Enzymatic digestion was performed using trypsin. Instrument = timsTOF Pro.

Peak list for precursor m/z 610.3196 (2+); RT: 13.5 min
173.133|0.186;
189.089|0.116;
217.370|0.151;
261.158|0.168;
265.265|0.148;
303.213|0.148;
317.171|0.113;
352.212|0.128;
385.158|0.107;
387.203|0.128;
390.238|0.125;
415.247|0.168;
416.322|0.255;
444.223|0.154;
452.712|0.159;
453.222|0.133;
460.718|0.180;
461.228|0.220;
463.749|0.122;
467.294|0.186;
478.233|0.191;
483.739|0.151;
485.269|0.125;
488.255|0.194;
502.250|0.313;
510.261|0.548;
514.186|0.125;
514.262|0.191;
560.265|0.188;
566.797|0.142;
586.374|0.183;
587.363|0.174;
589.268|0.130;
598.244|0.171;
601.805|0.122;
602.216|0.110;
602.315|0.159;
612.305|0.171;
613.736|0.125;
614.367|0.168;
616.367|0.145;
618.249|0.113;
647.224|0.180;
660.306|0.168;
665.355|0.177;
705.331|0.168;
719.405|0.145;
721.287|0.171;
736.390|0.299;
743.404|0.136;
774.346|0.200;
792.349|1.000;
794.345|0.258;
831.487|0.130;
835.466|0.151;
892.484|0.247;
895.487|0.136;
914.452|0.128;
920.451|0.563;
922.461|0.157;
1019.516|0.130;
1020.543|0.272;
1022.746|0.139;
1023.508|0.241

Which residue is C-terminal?
Lysine, i.e. K.

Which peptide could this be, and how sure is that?
SLVKWESENK
Conf.: 0.99
Other possibilities: none

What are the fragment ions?
261.16 y2
444.22 internal-KWE
510.26 y8++
566.80 y9++
586.37 a5
601.81 p-NH3++
614.37 b5
743.40 b6
774.35 y6-H2O
792.35 y6
920.45 y7
1019.52 y8

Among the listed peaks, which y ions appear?
y2, y6, y7, y8 and y9.

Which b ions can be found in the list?
b5 and b6.

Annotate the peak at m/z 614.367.
The identity of the m/z 614.367 peak is b5: the first 5 residues (SLVKW), charge 1+.

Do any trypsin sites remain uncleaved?
n = 1; after K4.